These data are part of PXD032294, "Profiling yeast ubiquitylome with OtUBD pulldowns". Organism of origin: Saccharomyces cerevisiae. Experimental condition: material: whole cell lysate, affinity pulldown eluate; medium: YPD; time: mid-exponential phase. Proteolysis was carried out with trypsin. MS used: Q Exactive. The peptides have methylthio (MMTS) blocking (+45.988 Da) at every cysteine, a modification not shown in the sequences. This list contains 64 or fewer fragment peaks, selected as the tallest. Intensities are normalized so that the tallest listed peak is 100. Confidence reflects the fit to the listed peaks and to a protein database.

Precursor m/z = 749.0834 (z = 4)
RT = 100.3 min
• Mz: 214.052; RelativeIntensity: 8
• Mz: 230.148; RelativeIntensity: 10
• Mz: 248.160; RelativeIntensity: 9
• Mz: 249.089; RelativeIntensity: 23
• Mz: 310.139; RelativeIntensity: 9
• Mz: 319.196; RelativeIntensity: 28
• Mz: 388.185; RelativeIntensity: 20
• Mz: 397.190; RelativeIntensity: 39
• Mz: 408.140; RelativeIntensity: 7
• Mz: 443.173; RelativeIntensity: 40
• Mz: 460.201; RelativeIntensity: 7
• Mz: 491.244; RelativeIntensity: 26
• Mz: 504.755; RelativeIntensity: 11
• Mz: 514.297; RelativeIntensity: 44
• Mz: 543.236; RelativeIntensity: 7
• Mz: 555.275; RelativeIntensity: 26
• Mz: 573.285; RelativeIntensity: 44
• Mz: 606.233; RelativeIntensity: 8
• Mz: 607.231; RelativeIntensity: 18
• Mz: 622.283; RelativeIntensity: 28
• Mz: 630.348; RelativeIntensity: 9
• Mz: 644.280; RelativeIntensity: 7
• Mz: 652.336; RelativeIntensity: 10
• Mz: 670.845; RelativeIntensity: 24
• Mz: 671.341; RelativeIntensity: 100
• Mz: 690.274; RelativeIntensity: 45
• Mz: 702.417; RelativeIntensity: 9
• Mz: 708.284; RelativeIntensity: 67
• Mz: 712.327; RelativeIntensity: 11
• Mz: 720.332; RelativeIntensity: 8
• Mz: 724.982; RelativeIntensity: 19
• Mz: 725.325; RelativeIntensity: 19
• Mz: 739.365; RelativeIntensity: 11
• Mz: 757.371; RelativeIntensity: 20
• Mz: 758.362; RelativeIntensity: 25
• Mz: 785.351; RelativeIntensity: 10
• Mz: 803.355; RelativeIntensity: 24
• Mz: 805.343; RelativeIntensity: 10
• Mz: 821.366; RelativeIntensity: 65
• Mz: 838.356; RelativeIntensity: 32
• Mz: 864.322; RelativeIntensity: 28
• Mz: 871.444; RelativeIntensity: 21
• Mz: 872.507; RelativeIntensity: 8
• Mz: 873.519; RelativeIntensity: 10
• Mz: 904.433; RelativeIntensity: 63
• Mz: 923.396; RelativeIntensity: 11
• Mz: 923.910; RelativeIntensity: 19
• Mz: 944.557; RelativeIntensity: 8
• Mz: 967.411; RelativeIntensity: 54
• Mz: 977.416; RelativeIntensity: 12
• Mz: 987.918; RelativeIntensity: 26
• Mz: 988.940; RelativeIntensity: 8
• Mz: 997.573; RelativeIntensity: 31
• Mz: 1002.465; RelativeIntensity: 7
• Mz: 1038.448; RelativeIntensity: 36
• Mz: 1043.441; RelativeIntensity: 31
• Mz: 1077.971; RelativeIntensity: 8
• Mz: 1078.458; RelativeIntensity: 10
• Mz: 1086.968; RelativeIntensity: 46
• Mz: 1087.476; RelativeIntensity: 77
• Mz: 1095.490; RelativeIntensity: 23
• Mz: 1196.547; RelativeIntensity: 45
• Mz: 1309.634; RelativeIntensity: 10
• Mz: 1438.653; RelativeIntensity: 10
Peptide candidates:
1) TM(ox)KDDTIPTEDYEEITKESEMGDATK	0.99
Modifications: oxidation on M2
Formula: C123H197N29O53S2
Theoretical neutral mass: 2992.3053 Da
Share of listed intensity explained: 55%
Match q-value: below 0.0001
Protein: Uridine permease (FUI1, P38196)
Residues: 14-39
Taxon: Saccharomyces cerevisiae
Neutral mass: 2992.304 Da
Peak assignments:
• Mz: 214.052; RelativeIntensity: 8; id: ?
• Mz: 230.148; RelativeIntensity: 10; id: y2-H2O
• Mz: 248.160; RelativeIntensity: 9; id: y2
• Mz: 249.089; RelativeIntensity: 23; id: b2
• Mz: 310.139; RelativeIntensity: 9; id: ?
• Mz: 319.196; RelativeIntensity: 28; id: y3
• Mz: 388.185; RelativeIntensity: 20; id: ?
• Mz: 397.190; RelativeIntensity: 39; id: ?
• Mz: 408.140; RelativeIntensity: 7; id: int EDY
• Mz: 443.173; RelativeIntensity: 40; id: int PTED
• Mz: 460.201; RelativeIntensity: 7; id: int KDDT
• Mz: 491.244; RelativeIntensity: 26; id: y5
• Mz: 504.755; RelativeIntensity: 11; id: ?
• Mz: 514.297; RelativeIntensity: 44; id: ?
• Mz: 543.236; RelativeIntensity: 7; id: b5-CH4SO
• Mz: 555.275; RelativeIntensity: 26; id: ?
• Mz: 573.285; RelativeIntensity: 44; id: ?
• Mz: 606.233; RelativeIntensity: 8; id: int PTEDY
• Mz: 607.231; RelativeIntensity: 18; id: b5
• Mz: 622.283; RelativeIntensity: 28; id: y6
• Mz: 630.348; RelativeIntensity: 9; id: ?
• Mz: 644.280; RelativeIntensity: 7; id: ?
• Mz: 652.336; RelativeIntensity: 10; id: ?
• Mz: 670.845; RelativeIntensity: 24; id: ?
• Mz: 671.341; RelativeIntensity: 100; id: ?
• Mz: 690.274; RelativeIntensity: 45; id: b6-H2O
• Mz: 702.417; RelativeIntensity: 9; id: ?
• Mz: 708.284; RelativeIntensity: 67; id: b6
• Mz: 712.327; RelativeIntensity: 11; id: ?
• Mz: 720.332; RelativeIntensity: 8; id: ?
• Mz: 724.982; RelativeIntensity: 19; id: y19+++
• Mz: 725.325; RelativeIntensity: 19; id: ?
• Mz: 739.365; RelativeIntensity: 11; id: ?
• Mz: 757.371; RelativeIntensity: 20; id: b7-CH4SO
• Mz: 758.362; RelativeIntensity: 25; id: ?
• Mz: 785.351; RelativeIntensity: 10; id: ?
• Mz: 803.355; RelativeIntensity: 24; id: b7-H2O
• Mz: 805.343; RelativeIntensity: 10; id: ?
• Mz: 821.366; RelativeIntensity: 65; id: b7
• Mz: 838.356; RelativeIntensity: 32; id: y8
• Mz: 864.322; RelativeIntensity: 28; id: ?
• Mz: 871.444; RelativeIntensity: 21; id: ?
• Mz: 872.507; RelativeIntensity: 8; id: ?
• Mz: 873.519; RelativeIntensity: 10; id: ?
• Mz: 904.433; RelativeIntensity: 63; id: ?
• Mz: 923.396; RelativeIntensity: 11; id: y16++
• Mz: 923.910; RelativeIntensity: 19; id: ?
• Mz: 944.557; RelativeIntensity: 8; id: ?
• Mz: 967.411; RelativeIntensity: 54; id: y9
• Mz: 977.416; RelativeIntensity: 12; id: ?
• Mz: 987.918; RelativeIntensity: 26; id: y17++
• Mz: 988.940; RelativeIntensity: 8; id: ?
• Mz: 997.573; RelativeIntensity: 31; id: ?
• Mz: 1002.465; RelativeIntensity: 7; id: ?
• Mz: 1038.448; RelativeIntensity: 36; id: y18++
• Mz: 1043.441; RelativeIntensity: 31; id: ?
• Mz: 1077.971; RelativeIntensity: 8; id: y19-H2O++
• Mz: 1078.458; RelativeIntensity: 10; id: y10-NH3
• Mz: 1086.968; RelativeIntensity: 46; id: y19++
• Mz: 1087.476; RelativeIntensity: 77; id: y19++ 13C
• Mz: 1095.490; RelativeIntensity: 23; id: y10
• Mz: 1196.547; RelativeIntensity: 45; id: y11
• Mz: 1309.634; RelativeIntensity: 10; id: y12
• Mz: 1438.653; RelativeIntensity: 10; id: y13